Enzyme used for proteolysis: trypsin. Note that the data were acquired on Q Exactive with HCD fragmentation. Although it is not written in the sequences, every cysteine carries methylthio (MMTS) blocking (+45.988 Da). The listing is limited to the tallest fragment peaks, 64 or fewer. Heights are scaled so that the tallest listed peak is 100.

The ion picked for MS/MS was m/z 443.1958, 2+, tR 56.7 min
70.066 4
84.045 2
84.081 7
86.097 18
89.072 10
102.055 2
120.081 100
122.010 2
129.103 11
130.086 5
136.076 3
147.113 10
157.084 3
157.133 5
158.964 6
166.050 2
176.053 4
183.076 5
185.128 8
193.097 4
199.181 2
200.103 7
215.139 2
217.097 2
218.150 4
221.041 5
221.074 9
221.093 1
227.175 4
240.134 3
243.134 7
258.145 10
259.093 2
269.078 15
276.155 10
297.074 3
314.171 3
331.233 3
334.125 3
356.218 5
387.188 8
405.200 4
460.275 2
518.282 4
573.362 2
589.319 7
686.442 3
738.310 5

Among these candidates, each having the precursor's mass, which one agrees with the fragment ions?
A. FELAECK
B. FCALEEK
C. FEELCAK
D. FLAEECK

Choice B, FCALEEK. Matching the b and y ions to the spectrum gives 2 for A, 7 for B, 3 for C and 2 for D.

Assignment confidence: secure, 99%
Assigned peaks:
imm. E-H2O	84.045
imm. K-NH3	84.081
imm. L/I	86.097
imm. E	102.055
imm. F	120.081
y1-H2O+	129.103
y1-NH3+	130.086
y1+	147.113
int(AL-CO)	157.133
int(AL)	185.128
int(LE-CO)	215.139
int(CA)	221.041
int(LE)	243.134
y2-H2O+	258.145
int(EE)	259.093
a2+	269.078
y2+	276.155
b2+	297.074
int(ALE)	314.171
int(CAL)	334.125
y3-H2O+	387.188
y3+	405.200
y4+	518.282
y5+	589.319
y6+	738.310